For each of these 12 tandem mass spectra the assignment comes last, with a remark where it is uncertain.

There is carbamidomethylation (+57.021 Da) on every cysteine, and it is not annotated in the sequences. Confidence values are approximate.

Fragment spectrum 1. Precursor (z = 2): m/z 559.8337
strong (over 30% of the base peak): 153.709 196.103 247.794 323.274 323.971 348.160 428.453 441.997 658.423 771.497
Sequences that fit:
- M[Oxidation]SILSLLLGR - 60%
Fragment ions: 658.42 [y6], 771.50 [y7], 348.16 [b3]

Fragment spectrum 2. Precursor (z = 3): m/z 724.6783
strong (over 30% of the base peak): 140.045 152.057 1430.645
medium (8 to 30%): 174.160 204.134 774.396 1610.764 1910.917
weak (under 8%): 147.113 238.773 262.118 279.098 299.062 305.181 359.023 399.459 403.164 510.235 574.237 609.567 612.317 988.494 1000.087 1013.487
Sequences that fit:
- FNNSVISIDRNDDYDVTGK - 90%
Fragment ions: 147.11 [y1], 204.13 [y2], 305.18 [y3], 1610.76 [y14], 1910.92 [y17], 262.12 [b2]

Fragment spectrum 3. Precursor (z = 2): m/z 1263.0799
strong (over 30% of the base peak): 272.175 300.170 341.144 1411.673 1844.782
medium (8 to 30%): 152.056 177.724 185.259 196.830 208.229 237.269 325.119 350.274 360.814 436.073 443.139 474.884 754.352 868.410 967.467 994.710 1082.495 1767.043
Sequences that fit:
- WLVDNDEELDTIDVNELDSYK - 90%
Fragment ions: 754.35 [y6], 868.41 [y7], 967.47 [y8], 1082.50 [y9], 1411.67 [y12], 300.17 [b2], 272.18 [a2]

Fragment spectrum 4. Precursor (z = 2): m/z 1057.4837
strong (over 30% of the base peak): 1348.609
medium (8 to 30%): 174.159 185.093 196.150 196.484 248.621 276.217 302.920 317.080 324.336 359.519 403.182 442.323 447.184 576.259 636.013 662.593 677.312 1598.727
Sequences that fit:
- ITTAEYSPDGSLMATGAEDGK - 60%
Fragment ions: 576.26 [y6], 677.31 [y7], 1348.61 [y14], 1598.73 [y16], 185.09 [int(SP)], 403.18 [int(TTAE)]

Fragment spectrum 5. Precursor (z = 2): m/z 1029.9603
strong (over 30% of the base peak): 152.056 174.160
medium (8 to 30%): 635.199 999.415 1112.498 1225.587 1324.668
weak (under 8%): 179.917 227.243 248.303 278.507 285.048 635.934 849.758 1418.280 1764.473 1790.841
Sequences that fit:
- TDM[Oxidation]ENQVIITDYAQMDR - 90%
Fragment ions: 999.42 [y8], 1112.50 [y9], 1225.59 [y10], 1324.67 [y11]

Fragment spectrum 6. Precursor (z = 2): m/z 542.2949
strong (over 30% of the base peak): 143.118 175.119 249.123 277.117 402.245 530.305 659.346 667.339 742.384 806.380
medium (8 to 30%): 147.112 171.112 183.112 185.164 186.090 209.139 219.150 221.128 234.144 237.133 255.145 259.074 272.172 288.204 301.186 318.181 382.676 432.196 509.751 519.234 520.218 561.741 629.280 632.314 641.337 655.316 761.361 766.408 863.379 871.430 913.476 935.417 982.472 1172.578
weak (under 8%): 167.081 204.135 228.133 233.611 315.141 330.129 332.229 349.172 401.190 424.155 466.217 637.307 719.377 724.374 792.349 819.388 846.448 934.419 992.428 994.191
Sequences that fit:
- GIFVYGDGKK - 98%
Fragment ions: 147.11 [y1], 332.23 [y3], 667.34 [y6], 766.41 [y7], 913.48 [y8], 171.11 [b2], 318.18 [b3], 143.12 [a2]

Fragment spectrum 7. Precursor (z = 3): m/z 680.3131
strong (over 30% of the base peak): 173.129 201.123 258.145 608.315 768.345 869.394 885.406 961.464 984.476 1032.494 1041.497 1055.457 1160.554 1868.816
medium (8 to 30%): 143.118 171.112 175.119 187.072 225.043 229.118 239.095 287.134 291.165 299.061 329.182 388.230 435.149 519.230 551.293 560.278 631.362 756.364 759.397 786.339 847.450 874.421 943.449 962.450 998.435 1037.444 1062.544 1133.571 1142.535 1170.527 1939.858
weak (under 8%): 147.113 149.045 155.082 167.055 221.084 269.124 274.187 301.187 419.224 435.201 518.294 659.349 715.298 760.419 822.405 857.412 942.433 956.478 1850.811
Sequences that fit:
- VANERGEEVGETCGYNVR - 99%
Fragment ions: 175.12 [y1], 274.19 [y2], 388.23 [y3], 551.29 [y4], 608.32 [y5], 768.35 [y6], 869.39 [y7], 435.20 [y7²⁺], 998.44 [y8], 1055.46 [y9], 1868.82 [y16], 1939.86 [y17], 171.11 [b2], 756.36 [b7], 885.41 [b8], 984.48 [b9], 1041.50 [b10], 1037.44 [y9-H2O], 519.23 [y9-H2O²⁺], 1850.81 [y16-H2O], 143.12 [a2], 857.41 [a8], 956.48 [a9], 187.07 [int(GE)], 201.12 [int(EV-CO)], 229.12 [int(EV)]

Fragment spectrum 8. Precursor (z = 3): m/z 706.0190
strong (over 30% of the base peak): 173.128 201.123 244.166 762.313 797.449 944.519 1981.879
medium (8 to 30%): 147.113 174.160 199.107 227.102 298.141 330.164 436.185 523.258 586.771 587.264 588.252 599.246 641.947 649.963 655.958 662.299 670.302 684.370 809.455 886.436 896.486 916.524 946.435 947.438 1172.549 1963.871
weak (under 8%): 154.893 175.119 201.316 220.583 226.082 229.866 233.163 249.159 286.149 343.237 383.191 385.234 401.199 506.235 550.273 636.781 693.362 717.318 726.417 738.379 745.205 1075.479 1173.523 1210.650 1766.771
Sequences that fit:
- LVDRLEAFPEAIYYCEK - 99%
Fragment ions: 147.11 [y1], 436.19 [y3], 599.25 [y4], 762.31 [y5], 946.44 [y7], 1075.48 [y8], 586.77 [y9²⁺], 726.42 [b6], 797.45 [b7], 944.52 [b8], 916.52 [a8], 298.14 [int(PEA)], 947.44 [y7 13C]

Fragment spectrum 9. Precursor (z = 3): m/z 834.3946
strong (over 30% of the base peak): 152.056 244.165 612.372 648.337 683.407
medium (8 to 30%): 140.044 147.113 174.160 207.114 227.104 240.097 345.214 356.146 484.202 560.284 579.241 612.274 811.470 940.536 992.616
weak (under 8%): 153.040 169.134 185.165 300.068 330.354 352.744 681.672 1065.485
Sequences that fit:
- SFSQELGVDDEPEEQQAPVATPK - 90%
Fragment ions: 147.11 [y1], 244.17 [y2], 345.21 [y3], 612.37 [y6], 683.41 [y7], 811.47 [y8], 579.24 [b5], 207.11 [a2], 227.10 [int(EP)], 356.15 [int(EPE)], 484.20 [int(PEEQ)]

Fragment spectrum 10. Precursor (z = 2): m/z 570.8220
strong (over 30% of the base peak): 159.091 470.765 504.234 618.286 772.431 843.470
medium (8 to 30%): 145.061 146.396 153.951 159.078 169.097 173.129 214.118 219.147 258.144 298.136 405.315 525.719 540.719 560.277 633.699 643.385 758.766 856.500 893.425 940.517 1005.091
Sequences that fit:
- SLPAEIQVQR - 90%
Fragment ions: 643.39 [y5], 772.43 [y6], 843.47 [y7], 940.52 [y8], 470.77 [y8²⁺], 173.13 [a2]

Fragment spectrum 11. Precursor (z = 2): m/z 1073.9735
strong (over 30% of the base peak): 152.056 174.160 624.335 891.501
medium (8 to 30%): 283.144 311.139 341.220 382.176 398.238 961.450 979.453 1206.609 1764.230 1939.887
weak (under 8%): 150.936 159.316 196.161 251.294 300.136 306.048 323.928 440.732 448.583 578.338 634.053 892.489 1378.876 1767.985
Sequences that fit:
- YFAYDCDSSFPGIPEGPPK - 90%
Fragment ions: 341.22 [y3], 398.24 [y4], 624.34 [y6], 891.50 [y9], 311.14 [b2], 382.18 [b3], 283.14 [a2]

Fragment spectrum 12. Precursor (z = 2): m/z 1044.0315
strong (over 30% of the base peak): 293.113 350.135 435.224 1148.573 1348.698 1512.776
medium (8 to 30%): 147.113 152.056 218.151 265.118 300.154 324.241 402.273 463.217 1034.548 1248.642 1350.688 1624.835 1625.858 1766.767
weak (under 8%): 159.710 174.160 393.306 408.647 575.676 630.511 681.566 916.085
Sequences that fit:
- YEGILYTVDTNDSTIALAK - 90%
Fragment ions: 147.11 [y1], 218.15 [y2], 402.27 [y4], 1148.57 [y11], 1348.70 [y13], 1624.84 [y15], 293.11 [b2], 350.14 [b3], 463.22 [b4], 265.12 [a2], 435.22 [a4], 300.15 [int(EGI)]

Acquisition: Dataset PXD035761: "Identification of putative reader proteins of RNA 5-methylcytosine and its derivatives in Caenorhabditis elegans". This one is from Caenorhabditis elegans. RNA pulldown study to find proteins that read 5-methylcytosine (m5C) and its oxidised derivatives (hm5C, hm5Cm, f5C) in C. elegans. Biotinylated RNA baits carrying modified cytosines in single-strand, double-strand and loop contexts were incubated with whole-worm lysates from gravid adults, with beads-only and unmodified-C baits as controls, in biological triplicate. Digestion: trypsin. The instrument was Q Exactive. Peaks come from MaxQuant's processed lists, in which most multiply charged fragments are given as 1+.